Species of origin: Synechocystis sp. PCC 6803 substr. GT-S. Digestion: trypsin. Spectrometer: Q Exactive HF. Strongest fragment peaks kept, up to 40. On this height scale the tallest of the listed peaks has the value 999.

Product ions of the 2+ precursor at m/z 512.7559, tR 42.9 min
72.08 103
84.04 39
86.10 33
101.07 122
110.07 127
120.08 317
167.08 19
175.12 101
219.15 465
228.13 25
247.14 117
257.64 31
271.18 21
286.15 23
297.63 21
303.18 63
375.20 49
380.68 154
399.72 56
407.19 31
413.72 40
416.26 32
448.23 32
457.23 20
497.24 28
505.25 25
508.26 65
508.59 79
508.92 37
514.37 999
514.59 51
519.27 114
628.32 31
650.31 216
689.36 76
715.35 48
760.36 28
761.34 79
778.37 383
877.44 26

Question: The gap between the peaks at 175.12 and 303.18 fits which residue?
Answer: Measured gap 128.06 versus residue mass 128.06: a match to glutamine (Q).

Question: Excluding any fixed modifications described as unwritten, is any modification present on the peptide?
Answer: None.

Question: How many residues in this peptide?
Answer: Its length is 8 residues.

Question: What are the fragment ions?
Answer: immonium V at 72.08 | immonium Q-17 at 84.04 | immonium L/I at 86.10 | immonium Q at 101.07 | immonium F at 120.08 | y1 at 175.12 | a2 at 219.15 | internal VQ at 228.13 | b2 at 247.14 | y2-17 at 286.15 | y2 at 303.18 | b3 at 375.20 | y3 at 416.26 | y4 at 519.27 | y5 at 650.31 | y6-17 at 761.34 | y6 at 778.37 | y7 at 877.44

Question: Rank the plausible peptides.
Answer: FVQMCIQR
ID confidence: almost certain, 99%
Other contenders: none